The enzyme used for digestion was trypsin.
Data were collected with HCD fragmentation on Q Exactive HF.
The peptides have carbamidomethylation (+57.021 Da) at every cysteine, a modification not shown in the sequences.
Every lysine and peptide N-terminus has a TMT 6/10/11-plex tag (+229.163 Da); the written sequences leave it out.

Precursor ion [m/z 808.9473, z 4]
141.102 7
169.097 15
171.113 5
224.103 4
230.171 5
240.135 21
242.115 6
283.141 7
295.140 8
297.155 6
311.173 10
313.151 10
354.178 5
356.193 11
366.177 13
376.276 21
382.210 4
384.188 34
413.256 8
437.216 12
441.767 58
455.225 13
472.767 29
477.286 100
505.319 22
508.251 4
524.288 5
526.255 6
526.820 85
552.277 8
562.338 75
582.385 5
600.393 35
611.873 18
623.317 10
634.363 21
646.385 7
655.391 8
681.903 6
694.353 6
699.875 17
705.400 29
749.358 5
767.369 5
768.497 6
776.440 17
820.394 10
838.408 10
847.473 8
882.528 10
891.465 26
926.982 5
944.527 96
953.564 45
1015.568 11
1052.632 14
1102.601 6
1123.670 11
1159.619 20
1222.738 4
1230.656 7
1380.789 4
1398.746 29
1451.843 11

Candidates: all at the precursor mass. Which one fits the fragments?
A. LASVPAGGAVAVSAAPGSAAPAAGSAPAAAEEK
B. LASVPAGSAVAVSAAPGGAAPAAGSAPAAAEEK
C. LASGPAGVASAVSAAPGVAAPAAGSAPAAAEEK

Answer: A
How many b and y ions match? 23 for A, 16 for B and 17 for C.

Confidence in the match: 0.99
Peak annotations:
376.276  y1
505.319  y2
634.363  y3
705.400  y4
776.440  y5
847.473  y6
944.527  y7
472.767  y7++
1015.568  y8
1102.601  y9
1159.619  y10
1230.656  y11
1398.746  y13
699.875  y13++
891.465  y18++
926.982  y19++
600.393  b4
882.528  b8
953.564  b9
1052.632  b10
1123.670  b11
1222.738  b12
1451.843  b15
582.385  b4-H2O
141.102  internal PA-CO
169.097  internal PA
171.113  internal AV
224.103  internal PGS-H2O
240.135  internal AAP
242.115  internal PGS
283.141  internal PAGG
297.155  internal AAPG
311.173  internal AAPA
313.151  internal APGS
354.178  internal PAGGA
384.188  internal PGSAA
455.225  internal PAAGSA
230.171  tag ion